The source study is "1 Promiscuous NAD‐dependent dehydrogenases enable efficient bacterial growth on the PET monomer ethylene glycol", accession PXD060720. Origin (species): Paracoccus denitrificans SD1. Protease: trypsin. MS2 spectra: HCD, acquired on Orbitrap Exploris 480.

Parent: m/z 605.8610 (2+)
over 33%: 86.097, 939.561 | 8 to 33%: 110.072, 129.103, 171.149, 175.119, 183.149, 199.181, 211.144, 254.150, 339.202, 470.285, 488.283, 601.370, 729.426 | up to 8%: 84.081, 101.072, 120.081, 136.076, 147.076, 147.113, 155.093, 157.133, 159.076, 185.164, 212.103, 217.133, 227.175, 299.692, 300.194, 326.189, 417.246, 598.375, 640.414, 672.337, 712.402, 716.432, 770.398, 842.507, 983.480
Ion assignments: 84.081 [imm(K-NH3)], 86.097 [imm(L/I)], 101.072 [imm(Q)], 129.103 [y1-H2O], 147.113 [y1], 159.076 [b2], 183.149 [int. IP-CO], 211.144 [int. IP], 254.150 [b3-H2O], 339.202 [int. PIQ], 417.246 [y4], 470.285 [y9 2+], 488.283 [y5], 601.370 [y6], 712.402 [y7-NH3], 729.426 [y7], 842.507 [y8], 939.561 [y9]
Rank 1: GTIPIQIAGNVK (confidence 99%)
Bond coverage: 8 of 11
Source protein: Formate dehydrogenase beta subunit (Pden_2857, A1B5Z7)
Taxon: Paracoccus denitrificans
Measured neutral mass: 1209.707 Da
Residues whose order the peaks leave open: G1-T2, G9-V11